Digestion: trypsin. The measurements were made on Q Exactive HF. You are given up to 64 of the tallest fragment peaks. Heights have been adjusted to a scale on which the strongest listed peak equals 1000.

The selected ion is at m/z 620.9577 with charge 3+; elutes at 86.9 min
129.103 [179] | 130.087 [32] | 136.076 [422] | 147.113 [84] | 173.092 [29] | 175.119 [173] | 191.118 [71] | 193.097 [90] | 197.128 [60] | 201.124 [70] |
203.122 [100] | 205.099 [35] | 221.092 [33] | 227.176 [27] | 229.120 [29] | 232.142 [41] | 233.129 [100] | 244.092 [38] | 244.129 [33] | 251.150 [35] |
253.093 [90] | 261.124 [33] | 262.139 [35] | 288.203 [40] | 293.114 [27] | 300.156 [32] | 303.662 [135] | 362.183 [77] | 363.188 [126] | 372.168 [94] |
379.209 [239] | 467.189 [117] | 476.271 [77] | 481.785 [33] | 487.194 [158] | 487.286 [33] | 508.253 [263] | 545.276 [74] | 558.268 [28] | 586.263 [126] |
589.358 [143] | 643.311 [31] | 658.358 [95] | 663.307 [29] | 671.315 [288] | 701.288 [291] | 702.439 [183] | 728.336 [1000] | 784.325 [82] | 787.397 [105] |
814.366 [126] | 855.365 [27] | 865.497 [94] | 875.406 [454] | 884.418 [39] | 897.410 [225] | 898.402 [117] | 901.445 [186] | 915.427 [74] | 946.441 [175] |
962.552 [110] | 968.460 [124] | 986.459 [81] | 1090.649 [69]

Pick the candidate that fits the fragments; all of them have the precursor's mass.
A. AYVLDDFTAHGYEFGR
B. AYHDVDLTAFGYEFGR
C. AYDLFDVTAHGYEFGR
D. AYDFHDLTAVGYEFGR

Answer B: AYHDVDLTAFGYEFGR.

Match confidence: 99%
Ion assignments: 175.119 y(1) +R | 232.142 y(2) +G | 379.209 y(3) +F | 508.253 y(4) +E | 671.315 y(5) +Y | 728.336 y(6) +G | 875.406 y(7) +F | 946.441 y(8) +A | 372.168 b(3) +AYH | 487.194 b(4) +D | 586.263 b(5) +V | 701.288 b(6) +D | 814.366 b(7) +L | 915.427 b(8) +T | 986.459 b(9) +A | 362.183 y(3)-NH3 | 897.410 b(8)-H2O | 968.460 b(9)-H2O | 558.268 b(10)-H2O(2+) | 173.092 internal TA | 193.097 internal GY-CO | 201.124 internal DL-CO | 205.099 internal FG | 221.092 internal GY | 229.120 internal DL | 253.093 internal HD | 293.114 internal YE | 467.189 internal HDVD | 136.076 Y immonium